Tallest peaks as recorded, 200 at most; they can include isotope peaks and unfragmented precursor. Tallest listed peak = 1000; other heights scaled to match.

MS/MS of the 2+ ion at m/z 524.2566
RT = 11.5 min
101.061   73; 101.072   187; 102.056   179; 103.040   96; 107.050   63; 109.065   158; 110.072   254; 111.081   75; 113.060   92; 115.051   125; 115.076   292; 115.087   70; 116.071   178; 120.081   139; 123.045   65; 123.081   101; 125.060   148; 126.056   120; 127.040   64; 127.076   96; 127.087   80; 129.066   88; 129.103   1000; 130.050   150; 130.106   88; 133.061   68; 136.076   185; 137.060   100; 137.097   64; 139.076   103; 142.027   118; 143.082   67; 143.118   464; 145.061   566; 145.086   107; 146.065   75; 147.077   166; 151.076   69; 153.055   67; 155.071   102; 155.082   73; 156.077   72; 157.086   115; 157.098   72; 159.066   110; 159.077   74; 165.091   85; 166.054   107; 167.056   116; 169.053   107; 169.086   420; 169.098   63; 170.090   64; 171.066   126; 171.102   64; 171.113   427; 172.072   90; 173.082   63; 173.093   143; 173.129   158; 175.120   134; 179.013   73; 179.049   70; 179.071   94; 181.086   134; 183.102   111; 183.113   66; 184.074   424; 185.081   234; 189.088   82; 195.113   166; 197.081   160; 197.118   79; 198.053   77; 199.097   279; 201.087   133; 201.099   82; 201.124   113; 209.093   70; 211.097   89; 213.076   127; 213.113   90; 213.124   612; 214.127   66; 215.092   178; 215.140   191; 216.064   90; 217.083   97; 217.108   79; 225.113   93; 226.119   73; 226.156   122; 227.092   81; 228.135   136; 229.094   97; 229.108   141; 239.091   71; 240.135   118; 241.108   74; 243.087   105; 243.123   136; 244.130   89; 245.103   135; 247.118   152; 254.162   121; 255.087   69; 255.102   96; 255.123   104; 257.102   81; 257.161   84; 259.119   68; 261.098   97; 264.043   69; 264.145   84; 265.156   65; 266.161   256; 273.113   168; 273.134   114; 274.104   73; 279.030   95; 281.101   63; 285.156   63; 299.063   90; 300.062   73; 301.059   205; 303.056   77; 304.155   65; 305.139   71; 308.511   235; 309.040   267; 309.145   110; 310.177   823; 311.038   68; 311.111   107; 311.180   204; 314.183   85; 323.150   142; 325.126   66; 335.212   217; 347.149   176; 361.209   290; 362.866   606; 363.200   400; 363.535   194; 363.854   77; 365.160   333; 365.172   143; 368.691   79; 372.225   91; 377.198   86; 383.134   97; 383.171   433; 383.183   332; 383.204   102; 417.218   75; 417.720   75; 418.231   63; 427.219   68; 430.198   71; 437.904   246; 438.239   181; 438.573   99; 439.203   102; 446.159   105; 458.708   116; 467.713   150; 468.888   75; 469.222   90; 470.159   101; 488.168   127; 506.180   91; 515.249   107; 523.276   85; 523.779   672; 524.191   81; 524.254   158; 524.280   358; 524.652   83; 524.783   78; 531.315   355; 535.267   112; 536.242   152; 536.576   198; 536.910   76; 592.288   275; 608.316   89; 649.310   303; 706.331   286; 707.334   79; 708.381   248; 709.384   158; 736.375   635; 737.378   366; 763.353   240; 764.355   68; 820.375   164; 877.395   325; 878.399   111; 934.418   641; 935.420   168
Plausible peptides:
* LGGGGGGGGTAMR (secure)
PTMs: none | Molecular formula: C40H70N16O15S | Error: +5.6 ppm | Explained intensity: 16% | Bond coverage: 10 of 12 | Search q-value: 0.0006 | Protein: Calpain small subunit 1 (Capns1, O88456) | Position in protein: 48-60 | Measured neutral mass: 1046.499 Da
Annotated peaks: 934.418 (y12) | 143.118 (a2) | 171.113 (b2) | 877.395 (y11) | 649.310 (y7) | 706.331 (y8) | 592.288 (y6) | 763.353 (y9) | 935.420 (y12 isotope) | 820.375 (y10) | 524.254 (precursor 2+) | 467.713 (y12 2+) | 228.135 (b3) | 175.120 (y1) | 458.708 (y12-H2O 2+) | 535.267 (y5) | 878.399 (y11 isotope) | 515.249 (precursor-H2O 2+) | 439.203 (y11 2+) | 377.198 (y3) | 257.161 (a4) | 707.334 (y8 isotope) | 430.198 (y11-H2O 2+) | 764.355 (y9 isotope) | 285.156 (b4)

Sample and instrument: Biological source: Mus musculus. The sample: material: brain; strain: C57BL/KS; genotype: Lepr db/+; health: lean control; time: age 15 weeks. The spectra come from peptides that were not subjected to protease digestion. Tandem mass spectra were obtained by HCD.